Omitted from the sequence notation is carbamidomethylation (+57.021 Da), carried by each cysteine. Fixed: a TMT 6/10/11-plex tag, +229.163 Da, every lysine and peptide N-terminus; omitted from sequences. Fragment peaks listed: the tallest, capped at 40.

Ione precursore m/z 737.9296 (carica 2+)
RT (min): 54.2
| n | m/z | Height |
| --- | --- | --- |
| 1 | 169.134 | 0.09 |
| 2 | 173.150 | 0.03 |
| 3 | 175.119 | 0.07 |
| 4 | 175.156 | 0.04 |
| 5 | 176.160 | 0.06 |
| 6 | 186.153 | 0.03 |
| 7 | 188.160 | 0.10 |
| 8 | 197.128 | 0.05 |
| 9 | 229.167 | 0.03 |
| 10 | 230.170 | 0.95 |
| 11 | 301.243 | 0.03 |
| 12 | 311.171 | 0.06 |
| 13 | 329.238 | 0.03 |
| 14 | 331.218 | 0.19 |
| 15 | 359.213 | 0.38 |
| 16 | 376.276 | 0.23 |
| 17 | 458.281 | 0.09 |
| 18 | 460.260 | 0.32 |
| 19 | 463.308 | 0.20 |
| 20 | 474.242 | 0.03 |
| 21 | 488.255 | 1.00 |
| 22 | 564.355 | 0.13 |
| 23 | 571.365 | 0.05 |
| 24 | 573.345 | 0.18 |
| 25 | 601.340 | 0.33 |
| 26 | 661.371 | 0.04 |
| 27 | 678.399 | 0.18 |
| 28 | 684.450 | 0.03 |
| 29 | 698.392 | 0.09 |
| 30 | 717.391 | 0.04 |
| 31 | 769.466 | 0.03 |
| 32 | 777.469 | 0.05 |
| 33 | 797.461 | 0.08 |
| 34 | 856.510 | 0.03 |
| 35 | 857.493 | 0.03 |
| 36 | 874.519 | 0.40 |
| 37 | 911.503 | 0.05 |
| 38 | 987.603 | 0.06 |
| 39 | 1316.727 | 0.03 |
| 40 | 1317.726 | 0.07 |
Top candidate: EELPVNTSK
Confidence: 99%
Other candidates: none
Modifications: only the fixed ones
Molecular formula: C59[13C]8H113N13[15N]2O21
Mass error: +0.1 ppm
Explained intensity: 87%
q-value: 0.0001
From protein: Protein LYRIC (Mtdh, Q80WJ7)
Species: Mus musculus
Precursor neutral mass: 1473.845 Da
Order taken from the database: none
Marked peaks: PV-CO internal = 169.13 | PV internal = 197.13 | intact tag = 230.17 | PVN internal = 311.17 | a_1 = 331.22 | b_1 = 359.21 | y_1 = 376.28 | a_2 = 460.26 | y_2 = 463.31 | b_2 = 488.26 | y_3 = 564.36 | a_3 = 573.35 | b_3 = 601.34 | y_4-NH3 = 661.37 | y_4 = 678.40 | b_4 = 698.39 | a_5 = 769.47 | y_5 = 777.47 | b_5 = 797.46 | y_6-H2O = 856.51 | y_6-NH3 = 857.49 | y_6 = 874.52 | b_6 = 911.50 | y_7 = 987.60

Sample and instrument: In terms of species, the sample is from Mus musculus. Experimental condition: material: liver. The digest was prepared with trypsin. Note that the instrument was Q Exactive HF.